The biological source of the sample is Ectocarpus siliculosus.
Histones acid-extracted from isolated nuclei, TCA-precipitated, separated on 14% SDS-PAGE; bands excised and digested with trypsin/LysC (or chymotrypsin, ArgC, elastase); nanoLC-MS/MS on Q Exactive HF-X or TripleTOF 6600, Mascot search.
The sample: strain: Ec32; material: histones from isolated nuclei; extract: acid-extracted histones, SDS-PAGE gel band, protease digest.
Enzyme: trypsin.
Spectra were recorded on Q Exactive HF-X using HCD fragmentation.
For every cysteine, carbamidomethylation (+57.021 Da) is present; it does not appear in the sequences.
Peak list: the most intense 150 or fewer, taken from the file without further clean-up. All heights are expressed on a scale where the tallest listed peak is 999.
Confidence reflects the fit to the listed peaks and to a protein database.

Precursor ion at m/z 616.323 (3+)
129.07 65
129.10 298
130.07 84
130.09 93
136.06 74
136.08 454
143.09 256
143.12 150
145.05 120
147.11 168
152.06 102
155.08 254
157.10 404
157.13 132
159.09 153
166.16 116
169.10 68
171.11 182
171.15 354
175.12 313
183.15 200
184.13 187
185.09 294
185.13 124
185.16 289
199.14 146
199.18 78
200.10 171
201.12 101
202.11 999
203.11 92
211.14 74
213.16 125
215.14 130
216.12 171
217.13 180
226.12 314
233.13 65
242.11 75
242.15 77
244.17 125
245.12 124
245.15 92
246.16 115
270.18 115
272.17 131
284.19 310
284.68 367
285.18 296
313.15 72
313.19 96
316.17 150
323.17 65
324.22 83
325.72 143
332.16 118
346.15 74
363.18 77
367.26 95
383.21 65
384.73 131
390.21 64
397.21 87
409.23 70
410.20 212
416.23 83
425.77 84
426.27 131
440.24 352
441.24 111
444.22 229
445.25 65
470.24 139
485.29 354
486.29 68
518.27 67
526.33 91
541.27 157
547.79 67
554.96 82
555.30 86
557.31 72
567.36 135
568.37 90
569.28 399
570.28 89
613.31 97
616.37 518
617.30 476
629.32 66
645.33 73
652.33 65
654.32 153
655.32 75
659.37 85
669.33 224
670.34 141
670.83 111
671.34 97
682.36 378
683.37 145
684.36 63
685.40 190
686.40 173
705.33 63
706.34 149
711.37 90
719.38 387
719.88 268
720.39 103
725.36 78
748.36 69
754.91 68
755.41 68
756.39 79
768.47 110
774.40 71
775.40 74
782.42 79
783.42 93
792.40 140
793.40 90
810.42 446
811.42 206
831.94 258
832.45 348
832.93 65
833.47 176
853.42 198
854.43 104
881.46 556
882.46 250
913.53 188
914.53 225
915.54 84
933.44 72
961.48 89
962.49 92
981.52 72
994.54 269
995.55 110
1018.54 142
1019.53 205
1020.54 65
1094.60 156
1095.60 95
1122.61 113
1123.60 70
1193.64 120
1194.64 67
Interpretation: PSPGAPFAQLAQLEGHAR
How sure: very high
Modified residues: none; Molecular formula: C82H127N25O24; Bonds covered: 15 of 17; Organism: Ectocarpus siliculosus; Precursor neutral mass: 1845.947 Da; Order taken from the database: P1-S2, P6-F7
Labelled peaks: a2 (157.10) | y1 (175.12) | b2 (185.09) | internal PGA (226.12) | internal SPG (242.11) | y2 (246.16) | internal SPGA (313.15) | internal AQL (313.19) | internal APF (316.17) | internal PGAP (323.17) | y3 (383.21) | b5 (410.20) | internal LAQL (426.27) | y4 (440.24) | y4 13C (441.24) | internal PFAQ (444.22) | internal PGAPF (470.24) | y16(3+) (554.96) | internal PFAQL (557.31) | y5 (569.28) | y5 13C (570.28) | b7 (654.32) | b7 13C (655.32) | y6 (682.36) | y6 13C (683.37) | y13(2+) (719.38) | y13(2+) 13C (719.88) | y13(2+) 13C2 (720.39) | b8 (725.36) | y14(2+) (754.91) | y14(2+) 13C (755.41) | y15-18(2+) (774.40) | y15(2+) (783.42) | y7-18 (792.40) | y7-18 13C (793.40) | y7 (810.42) | y7 13C (811.42) | y16(2+) (831.94) | b9 (853.42) | b9 13C (854.43) | y8 (881.46) | y8 13C (882.46) | y9 (994.54) | y9 13C (995.55) | b11-18 (1019.53) | b11-18 13C (1020.54) | y10 (1122.61) | y10 13C (1123.60) | y11 (1193.64) | y11 13C (1194.64)